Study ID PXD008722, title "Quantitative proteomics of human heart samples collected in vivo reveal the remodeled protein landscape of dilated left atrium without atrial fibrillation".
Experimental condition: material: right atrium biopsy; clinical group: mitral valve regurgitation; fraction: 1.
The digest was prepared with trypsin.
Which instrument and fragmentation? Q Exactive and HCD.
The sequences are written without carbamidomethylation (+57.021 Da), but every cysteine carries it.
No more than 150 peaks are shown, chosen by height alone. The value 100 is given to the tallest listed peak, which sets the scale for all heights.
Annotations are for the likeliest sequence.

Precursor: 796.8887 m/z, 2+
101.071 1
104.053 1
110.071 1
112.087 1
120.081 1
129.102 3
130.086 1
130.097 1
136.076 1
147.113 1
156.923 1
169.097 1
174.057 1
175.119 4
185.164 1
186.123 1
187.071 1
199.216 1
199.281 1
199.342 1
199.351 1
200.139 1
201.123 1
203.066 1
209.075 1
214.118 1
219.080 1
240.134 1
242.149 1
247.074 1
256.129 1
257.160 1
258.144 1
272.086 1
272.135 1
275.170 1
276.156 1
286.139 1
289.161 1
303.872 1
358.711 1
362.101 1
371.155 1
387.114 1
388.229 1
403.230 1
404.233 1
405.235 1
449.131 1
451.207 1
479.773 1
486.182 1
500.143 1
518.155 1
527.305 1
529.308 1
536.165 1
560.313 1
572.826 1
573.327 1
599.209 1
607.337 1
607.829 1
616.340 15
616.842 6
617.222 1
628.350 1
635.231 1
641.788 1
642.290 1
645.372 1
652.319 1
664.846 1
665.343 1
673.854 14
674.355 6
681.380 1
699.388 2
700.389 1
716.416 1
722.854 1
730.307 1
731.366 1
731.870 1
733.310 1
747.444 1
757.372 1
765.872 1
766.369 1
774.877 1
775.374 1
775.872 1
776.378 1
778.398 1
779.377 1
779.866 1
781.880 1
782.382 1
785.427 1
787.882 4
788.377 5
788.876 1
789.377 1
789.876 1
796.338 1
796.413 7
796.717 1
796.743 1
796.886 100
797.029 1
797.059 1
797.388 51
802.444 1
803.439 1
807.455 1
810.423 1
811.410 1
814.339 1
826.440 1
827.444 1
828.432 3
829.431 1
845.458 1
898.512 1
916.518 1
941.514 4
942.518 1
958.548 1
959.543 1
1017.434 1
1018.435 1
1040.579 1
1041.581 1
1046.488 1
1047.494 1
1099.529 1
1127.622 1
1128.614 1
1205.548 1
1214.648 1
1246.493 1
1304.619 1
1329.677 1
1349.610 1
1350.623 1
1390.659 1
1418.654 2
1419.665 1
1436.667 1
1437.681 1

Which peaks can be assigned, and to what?
y1+ 175.119, y2+ 289.161, y3+ 388.229, y5+ 645.372, y6+ 716.416, y7+ 845.458, y8+ 958.548, y8++ 479.773, y9++ 529.308, y10++ 572.826, y11++ 616.340, y12++ 673.854, y13++ 731.366, b2+ 247.074, b3+ 362.101, b4+ 449.131, b5+ 536.165, b6+ 635.231, b11+ 1205.548, b12+ 1304.619, b13+ 1418.654, y2-NH3+ 272.135, y4-NH3+ 527.305, y5-NH3+ 628.350, y6-NH3+ 699.388, y7-NH3+ 828.432, y8-NH3+ 941.514, y9-NH3+ 1040.579, y10-NH3+ 1127.622, y11-NH3+ 1214.648, y11-H2O++ 607.337, y11-NH3++ 607.829, y12-NH3+ 1329.677, y12-H2O++ 664.846, y13-NH3++ 722.854, b5-H2O+ 518.155, b6-H2O+ 617.222, b7-H2O+ 730.307, a2+ 219.080, a13+ 1390.659, precursor-H2O++ 787.882, precursor-NH3++ 788.377, precursor++ 796.886, int. VN-CO 186.123, int. DS 203.066, int. VN 214.118, imm. M 104.053, imm. R-NH3 112.087, y10++ isotope 573.327, y11++ isotope 616.842, y12-H2O++ isotope 665.343, y12++ isotope 674.355, y6-NH3+ isotope 700.389, y13++ isotope 731.870, precursor-NH3++ isotope 788.876, precursor-NH3++ 2nd isotope 789.377, precursor-NH3++ 3rd isotope 789.876, precursor++ isotope 797.388, y7-NH3+ isotope 829.431, y8-NH3+ isotope 942.518, y8+ isotope 959.543, y9-NH3+ isotope 1041.581, b13+ isotope 1419.665

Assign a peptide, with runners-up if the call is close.
MDDSSVLEATRVNR
Est. probability: 99%
Other contenders: none

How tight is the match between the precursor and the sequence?
The mass error is +0.3 ppm, as the calculated m/z is 796.8885.

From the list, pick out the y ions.
y1, y2, y3, y5, y6, y7, y8, y9, y10, y11, y12 and y13.